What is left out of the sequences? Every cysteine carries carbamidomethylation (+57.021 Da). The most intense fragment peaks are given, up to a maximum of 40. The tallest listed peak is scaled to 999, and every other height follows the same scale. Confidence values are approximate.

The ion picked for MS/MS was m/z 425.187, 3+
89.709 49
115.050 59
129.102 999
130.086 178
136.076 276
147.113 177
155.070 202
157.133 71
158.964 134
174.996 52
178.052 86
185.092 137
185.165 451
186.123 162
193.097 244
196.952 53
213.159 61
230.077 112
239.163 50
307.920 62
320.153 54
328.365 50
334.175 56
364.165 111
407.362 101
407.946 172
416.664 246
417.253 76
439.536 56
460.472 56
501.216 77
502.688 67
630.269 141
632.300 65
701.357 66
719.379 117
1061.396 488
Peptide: LVGGDSDEHGCK (99%)
Elemental formula: C50H80N16O21S
Share of listed intensity explained: 55%
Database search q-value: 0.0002
Protein's organism: Flavobacterium johnsoniae
Observed mass: 1272.539 Da
Order not fixed by the main ion series: L1-V2, G4-D5, S6-D7, G10-C11
Peak labels: y1-H2O = 129.102, y1-NH3 = 130.086, y1 = 147.113, a2 = 185.165, b2 = 213.159, int(GGD) = 230.077, y3 = 364.165, y7^2+ = 416.664, y4 = 501.216, y9^2+ = 502.688, y5 = 630.269, y10 = 1061.396

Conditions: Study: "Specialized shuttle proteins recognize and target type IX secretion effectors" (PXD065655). The sample is from Flavobacterium johnsoniae. Sample conditions: strain: CJ1827 (streptomycin-resistant derivative of ATCC 17061); material: cell lysate; medium: Casitone Yeast Extract (CYE); extract: anti-GFP co-immunoprecipitation after DSSO cross-linking. The enzyme used for digestion was trypsin. The measurements were made on Q Exactive Plus. Fragment peaks have been charge-reduced to 1+ wherever their charge could be determined.